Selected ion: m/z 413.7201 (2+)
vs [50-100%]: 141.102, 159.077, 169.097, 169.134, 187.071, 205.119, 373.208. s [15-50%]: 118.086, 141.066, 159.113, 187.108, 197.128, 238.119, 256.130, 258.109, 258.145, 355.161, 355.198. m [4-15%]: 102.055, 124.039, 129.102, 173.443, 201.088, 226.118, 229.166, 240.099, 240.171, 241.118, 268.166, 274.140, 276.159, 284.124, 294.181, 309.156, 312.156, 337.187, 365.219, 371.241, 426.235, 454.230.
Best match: GEAPVPASV (almost certain)
Mods: none | Formula: C36H59N9O13 | Calculated mass: 825.4232 Da | Mass error: +2.9 ppm | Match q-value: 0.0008 | From protein: Splicing factor 1 (SF1, Q15637) | Protein positions: 321-329 | Organism: Homo sapiens | Residues the ladder does not order: G1-E2, P6-A7
Labelled peaks: 187.071 b2+ | 169.097 internal AP | 159.077 a2+ | 141.102 internal AP-CO | 205.119 y2+ | 169.134 internal PV-CO | 373.208 y4+ | 118.086 y1+ | 256.130 internal PAS | 355.198 y4-H2O+ | 187.108 y2-H2O+ | 355.161 b4+ | 197.128 internal PV | 258.109 b3+ | 238.119 internal PAS-H2O | 258.145 y3-H2O+ | 102.055 imm(E) | 454.230 b5+ | 268.166 internal APV | 294.181 internal PVP | 201.088 internal EA | 426.235 a5+ | 365.219 internal APVP | 240.099 b3-H2O+

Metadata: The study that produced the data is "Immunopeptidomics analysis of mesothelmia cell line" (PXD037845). Biological source: Homo sapiens. The peptides were measured without protease digestion. The measurements were made on Orbitrap Fusion.